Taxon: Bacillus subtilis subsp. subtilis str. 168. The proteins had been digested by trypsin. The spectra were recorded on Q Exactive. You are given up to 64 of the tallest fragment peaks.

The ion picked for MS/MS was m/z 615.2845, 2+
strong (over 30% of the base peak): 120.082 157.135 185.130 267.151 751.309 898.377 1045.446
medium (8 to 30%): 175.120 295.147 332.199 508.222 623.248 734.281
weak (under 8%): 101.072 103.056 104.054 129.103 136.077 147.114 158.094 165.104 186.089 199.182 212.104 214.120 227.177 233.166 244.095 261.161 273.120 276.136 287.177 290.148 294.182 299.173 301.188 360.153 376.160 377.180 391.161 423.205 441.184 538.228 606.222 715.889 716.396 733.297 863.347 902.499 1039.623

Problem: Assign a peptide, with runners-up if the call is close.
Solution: AIFFQDMSDR - 99%

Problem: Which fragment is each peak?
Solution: immonium F at 120.082, a2 at 157.135, y8 at 1045.446, y7 at 898.377, b2 at 185.130, y6 at 751.309, internal FF-CO at 267.151, y5 at 623.248, y1 at 175.120, y4 at 508.222, b3 at 332.199, internal FF at 295.147, y6-NH3 at 734.281, y3 at 377.180, y6-H2O at 733.297, y1-NH3 at 158.094, immonium Q at 101.072, internal FQ at 276.136, internal IF-CO at 233.166, y2 at 290.148, internal QD at 244.095, internal FQD at 391.161, internal FFQ at 423.205, internal IF at 261.161, y2-NH3 at 273.120, y3-NH3 at 360.153, immonium M at 104.054, y6(2+) at 376.160, y5-NH3 at 606.222

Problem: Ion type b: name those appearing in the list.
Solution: b2 and b3.

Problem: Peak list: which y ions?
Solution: y1, y2, y3, y4, y5, y6, y7 and y8.

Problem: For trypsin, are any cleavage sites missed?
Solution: None present.